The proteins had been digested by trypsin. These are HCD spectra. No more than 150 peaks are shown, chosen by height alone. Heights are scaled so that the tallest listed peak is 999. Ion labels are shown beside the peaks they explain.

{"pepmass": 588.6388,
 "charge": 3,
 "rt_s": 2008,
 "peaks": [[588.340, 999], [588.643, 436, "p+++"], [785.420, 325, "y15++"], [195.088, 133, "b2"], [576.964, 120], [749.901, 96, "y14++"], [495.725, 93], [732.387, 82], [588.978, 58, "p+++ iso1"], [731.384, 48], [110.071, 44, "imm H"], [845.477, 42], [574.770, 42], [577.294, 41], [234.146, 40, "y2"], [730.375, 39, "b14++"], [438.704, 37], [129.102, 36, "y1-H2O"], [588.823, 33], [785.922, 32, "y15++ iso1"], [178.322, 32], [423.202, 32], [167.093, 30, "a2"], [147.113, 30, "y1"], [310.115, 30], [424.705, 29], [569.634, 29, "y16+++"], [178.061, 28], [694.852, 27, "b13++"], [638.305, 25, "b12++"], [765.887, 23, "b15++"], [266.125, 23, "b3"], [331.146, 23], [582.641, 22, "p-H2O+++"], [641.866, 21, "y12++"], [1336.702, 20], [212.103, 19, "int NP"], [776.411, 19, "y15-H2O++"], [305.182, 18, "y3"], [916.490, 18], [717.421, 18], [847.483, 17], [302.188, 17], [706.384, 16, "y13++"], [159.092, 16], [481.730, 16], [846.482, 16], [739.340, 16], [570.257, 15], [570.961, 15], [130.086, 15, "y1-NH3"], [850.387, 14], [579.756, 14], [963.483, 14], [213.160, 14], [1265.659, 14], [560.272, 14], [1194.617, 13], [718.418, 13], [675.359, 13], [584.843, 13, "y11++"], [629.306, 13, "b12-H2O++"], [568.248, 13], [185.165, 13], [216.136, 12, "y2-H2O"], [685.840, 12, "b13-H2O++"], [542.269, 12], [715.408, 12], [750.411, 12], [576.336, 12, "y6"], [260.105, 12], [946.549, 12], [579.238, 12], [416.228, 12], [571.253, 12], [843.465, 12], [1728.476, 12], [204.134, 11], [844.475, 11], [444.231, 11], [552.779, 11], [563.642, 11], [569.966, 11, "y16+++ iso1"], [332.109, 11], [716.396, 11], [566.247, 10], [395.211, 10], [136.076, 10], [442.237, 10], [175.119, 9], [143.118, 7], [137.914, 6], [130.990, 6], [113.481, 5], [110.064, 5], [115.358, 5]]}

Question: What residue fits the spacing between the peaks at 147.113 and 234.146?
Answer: Measured gap 87.033 versus residue mass 87.032: a match to serine (S).

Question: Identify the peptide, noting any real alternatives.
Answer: GHASENPRLPESLAASK
Est. probability: 99%